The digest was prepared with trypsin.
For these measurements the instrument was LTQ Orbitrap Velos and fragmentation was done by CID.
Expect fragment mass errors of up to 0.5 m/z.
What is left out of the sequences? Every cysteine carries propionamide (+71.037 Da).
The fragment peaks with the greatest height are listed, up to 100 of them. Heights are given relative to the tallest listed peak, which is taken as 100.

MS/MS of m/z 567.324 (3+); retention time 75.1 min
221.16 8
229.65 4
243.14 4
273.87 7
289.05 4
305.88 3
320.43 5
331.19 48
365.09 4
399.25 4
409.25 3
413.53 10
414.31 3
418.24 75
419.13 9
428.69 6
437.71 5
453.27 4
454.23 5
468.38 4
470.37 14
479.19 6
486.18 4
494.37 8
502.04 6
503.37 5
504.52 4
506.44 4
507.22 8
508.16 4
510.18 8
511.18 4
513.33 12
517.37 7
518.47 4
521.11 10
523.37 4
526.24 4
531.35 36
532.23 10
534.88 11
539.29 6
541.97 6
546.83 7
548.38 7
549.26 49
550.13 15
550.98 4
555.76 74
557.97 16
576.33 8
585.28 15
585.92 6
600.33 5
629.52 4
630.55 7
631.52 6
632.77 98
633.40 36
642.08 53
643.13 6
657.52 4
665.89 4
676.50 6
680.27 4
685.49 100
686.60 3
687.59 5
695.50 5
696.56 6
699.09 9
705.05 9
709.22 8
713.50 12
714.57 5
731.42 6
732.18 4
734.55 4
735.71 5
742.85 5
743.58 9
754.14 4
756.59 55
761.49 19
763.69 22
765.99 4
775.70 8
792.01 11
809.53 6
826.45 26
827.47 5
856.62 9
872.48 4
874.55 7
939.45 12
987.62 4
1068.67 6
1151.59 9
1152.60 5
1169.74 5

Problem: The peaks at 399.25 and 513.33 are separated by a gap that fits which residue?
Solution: Taking the difference yields 114.08, in agreement with asparagine (N), residue mass 114.04.

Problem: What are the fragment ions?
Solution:
| m/z | ion |
|---|---|
| 331.19 | y3+ +GVR |
| 418.24 | y4+ +S |
| 531.35 | y5+ +I |
| 761.49 | y7+ +ET |
| 874.55 | y8+ +I |
| 987.62 | y9+ +L |
| 494.37 | y9++ |
| 399.25 | b4+ |
| 513.33 | b5+ +N |
| 600.33 | b6+ +S |
| 713.50 | b7+ +L |
| 826.45 | b8+ +L |
| 939.45 | b9+ +I |
| 470.37 | b9++ |
| 1068.67 | b10+ +E |
| 534.88 | b10++ |
| 642.08 | b12++ +TI |
| 685.49 | b13++ +S |
| 763.69 | b15++ +GV |
| 699.09 | y13-H2O++ |
| 756.59 | y14-H2O++ |
| 792.01 | y15-H2O++ |
| 1151.59 | b11-H2O+ |
| 632.77 | b12-H2O++ |
| 705.05 | b14-H2O++ |
| 585.28 | b11++ or y11-H2O++ |
| 419.13 | y4+ 13C |
| 532.23 | y5+ 13C |
| 714.57 | b7+ 13C |
| 827.47 | b8+ 13C |

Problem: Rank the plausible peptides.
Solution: {"VADINSLLIETISGVR": 0.99}